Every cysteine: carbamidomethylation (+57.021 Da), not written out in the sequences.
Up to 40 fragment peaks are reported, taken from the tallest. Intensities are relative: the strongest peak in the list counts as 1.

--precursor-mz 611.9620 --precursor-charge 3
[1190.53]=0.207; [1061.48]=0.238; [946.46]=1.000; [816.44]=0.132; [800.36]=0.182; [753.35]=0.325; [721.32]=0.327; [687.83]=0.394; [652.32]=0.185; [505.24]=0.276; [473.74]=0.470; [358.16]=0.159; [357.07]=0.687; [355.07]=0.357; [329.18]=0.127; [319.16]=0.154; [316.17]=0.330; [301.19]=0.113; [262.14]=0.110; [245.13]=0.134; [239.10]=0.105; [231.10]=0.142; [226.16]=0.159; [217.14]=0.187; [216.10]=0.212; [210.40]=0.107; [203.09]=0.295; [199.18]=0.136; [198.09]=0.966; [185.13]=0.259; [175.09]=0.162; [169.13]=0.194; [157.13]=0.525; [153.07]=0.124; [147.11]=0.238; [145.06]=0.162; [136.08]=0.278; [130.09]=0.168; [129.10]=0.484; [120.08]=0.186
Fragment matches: 147.11 is y1 +K, 262.14 is y2 +D, 319.16 is y3 +G, 505.24 is y4 +W, 721.32 is y6 +SE, 946.46 is y8 +PK, 473.74 is y8++, 1061.48 is y9 +D, 1190.53 is y10 +E, 652.32 is y11++ +L, 687.83 is y12++ +A, 753.35 is y13++ +M, 145.06 is b2 +GS, 216.10 is b3 +A, 329.18 is b4 +L, 129.10 is y1-H2O, 130.09 is y1-NH3, 198.09 is b3-H2O, 301.19 is a4, 157.13 is int AL-CO, 175.09 is int MA-CO, 185.13 is int AL, 203.09 is int MA, 217.14 is int LM-CO, 226.16 is int PK, 245.13 is int LM, 316.17 is int ALM, 358.16 is int LED
ID: GSALMALEDPKSEWGDK
Estimated confidence: high
Modifications: none
Elemental formula: C79H124N20O28S
Explained intensity: 76%
Species: Clostridioides difficile
Measured neutral mass: 1832.864 Da
Order not fixed by the main ion series: G1-S2, P10-K11, S12-E13

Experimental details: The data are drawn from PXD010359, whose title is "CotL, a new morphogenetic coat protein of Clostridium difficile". This sample is of Clostridioides difficile 630 origin. The sample: strain: 630; material: spores; extract: total spore proteins, urea 8 M. Digestion protease: trypsin. The spectra come from Q Exactive HF, and fragmentation was by HCD.